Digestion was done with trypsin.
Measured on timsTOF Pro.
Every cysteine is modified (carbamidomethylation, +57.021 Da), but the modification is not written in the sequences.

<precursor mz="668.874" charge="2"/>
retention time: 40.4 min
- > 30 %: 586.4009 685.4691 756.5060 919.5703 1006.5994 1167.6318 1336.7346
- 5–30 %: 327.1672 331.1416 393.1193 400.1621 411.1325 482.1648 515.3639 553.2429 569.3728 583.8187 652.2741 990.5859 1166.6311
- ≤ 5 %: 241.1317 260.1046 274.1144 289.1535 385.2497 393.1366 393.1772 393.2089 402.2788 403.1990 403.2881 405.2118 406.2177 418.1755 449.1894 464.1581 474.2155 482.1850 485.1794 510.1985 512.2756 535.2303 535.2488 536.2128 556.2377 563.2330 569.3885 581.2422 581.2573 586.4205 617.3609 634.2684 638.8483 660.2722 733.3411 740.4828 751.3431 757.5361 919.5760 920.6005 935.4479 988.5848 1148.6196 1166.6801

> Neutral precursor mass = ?
1335.733 Da, from (m/z − 1.00728) × 2.

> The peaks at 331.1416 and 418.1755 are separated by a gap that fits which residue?
The gap amounts to 87.0339; the matching residue is serine (S) at residue mass 87.0320.

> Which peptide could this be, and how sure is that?
AVCSYAVALVKR - secure

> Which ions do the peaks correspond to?
260.1046 (internal VC); 331.1416 (b3); 385.2497 (y3-NH3); 393.1193 (internal CSY-H2O); 400.1621 (b4-H2O); 402.2788 (y3); 405.2118 (internal YAVA); 411.1325 (internal CSY); 418.1755 (b4); 482.1648 (internal CSYA); 510.1985 (internal VCSY); 515.3639 (y4); 553.2429 (a5); 569.3728 (y5-NH3); 581.2422 (b5); 583.8187 (y10 2+); 586.4009 (y5); 634.2684 (b6-H2O); 652.2741 (b6); 685.4691 (y6); 751.3431 (b7); 756.5060 (y7); 919.5703 (y8); 988.5848 (y9-H2O); 1006.5994 (y9); 1148.6196 (y10-H2O); 1166.6311 (y10); 1336.7346 (precursor)